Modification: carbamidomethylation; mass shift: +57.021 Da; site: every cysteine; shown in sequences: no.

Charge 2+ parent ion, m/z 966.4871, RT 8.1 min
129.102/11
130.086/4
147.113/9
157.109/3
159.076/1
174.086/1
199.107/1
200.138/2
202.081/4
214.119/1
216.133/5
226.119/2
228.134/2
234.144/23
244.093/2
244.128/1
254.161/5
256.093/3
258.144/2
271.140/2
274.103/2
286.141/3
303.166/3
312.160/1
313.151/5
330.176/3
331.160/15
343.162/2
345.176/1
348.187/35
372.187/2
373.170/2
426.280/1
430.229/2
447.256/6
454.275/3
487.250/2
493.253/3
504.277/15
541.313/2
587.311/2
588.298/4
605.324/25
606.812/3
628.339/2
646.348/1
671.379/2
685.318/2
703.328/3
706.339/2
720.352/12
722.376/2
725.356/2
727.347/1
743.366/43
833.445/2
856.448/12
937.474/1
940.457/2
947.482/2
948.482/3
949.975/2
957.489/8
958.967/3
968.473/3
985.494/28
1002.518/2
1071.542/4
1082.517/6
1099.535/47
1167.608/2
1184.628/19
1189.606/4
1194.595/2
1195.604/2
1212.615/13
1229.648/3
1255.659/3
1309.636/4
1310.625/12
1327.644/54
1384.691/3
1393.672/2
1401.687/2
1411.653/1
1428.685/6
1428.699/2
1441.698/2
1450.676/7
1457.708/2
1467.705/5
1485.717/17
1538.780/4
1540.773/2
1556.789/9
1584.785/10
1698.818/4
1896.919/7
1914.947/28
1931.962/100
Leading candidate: RPTVSSDLENIDTGVNSK [99%]
Molecular formula: C79H134N24O32
Monoisotopic mass: 1930.9596 Da
Bonds covered: 15 of 17
Precursor neutral mass: 1930.960 Da
Residues whose order the peaks leave open: R1-P2, T3-V4
Labelled peaks: 129.102 = y1-H2O, 130.086 = y1-NH3, 147.113 = y1, 159.076 = TG internal, 174.086 = NS-CO internal, 199.107 = PT internal, 200.138 = NI-CO internal, 202.081 = NS internal, 214.119 = VN internal, 216.133 = y2-H2O, 228.134 = NI internal, 234.144 = y2, 244.093 = EN internal, 254.161 = b2, 256.093 = DTG-H2O internal, 258.144 = TGV internal, 271.140 = GVN internal, 274.103 = DTG internal, 330.176 = y3-H2O, 331.160 = y3-NH3, 343.162 = NID internal, 348.187 = y3, 372.187 = TGVN internal, 373.170 = DTGV internal, 426.280 = a4, 430.229 = y4-NH3, 447.256 = y4, 454.275 = b4, 487.250 = y5-NH3, 493.253 = b9++, 504.277 = y5, 541.313 = b5, 587.311 = y6-H2O, 588.298 = y6-NH3, 605.324 = y6, 606.812 = b11++, 628.339 = b6, 703.328 = y7-NH3, 706.339 = b13-NH3++, 720.352 = y7, 725.356 = b7-H2O, 743.366 = b7, 856.448 = b8, 947.482 = y9, 957.489 = precursor-H2O++, 968.473 = b9-NH3, 985.494 = b9, 1071.542 = a10, 1082.517 = b10-NH3, 1099.535 = b10, 1184.628 = a11, 1189.606 = y11, 1195.604 = b11-NH3, 1212.615 = b11, 1309.636 = b12-H2O, 1310.625 = b12-NH3, 1327.644 = b12, 1428.699 = b13, 1467.705 = b14-H2O, 1485.717 = b14, 1556.789 = a15, 1584.785 = b15, 1698.818 = b16, 1931.962 = precursor

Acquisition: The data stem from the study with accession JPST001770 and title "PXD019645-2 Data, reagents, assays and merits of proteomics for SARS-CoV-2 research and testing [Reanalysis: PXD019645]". Digested with trypsin. These spectra were measured on Orbitrap Fusion Lumos.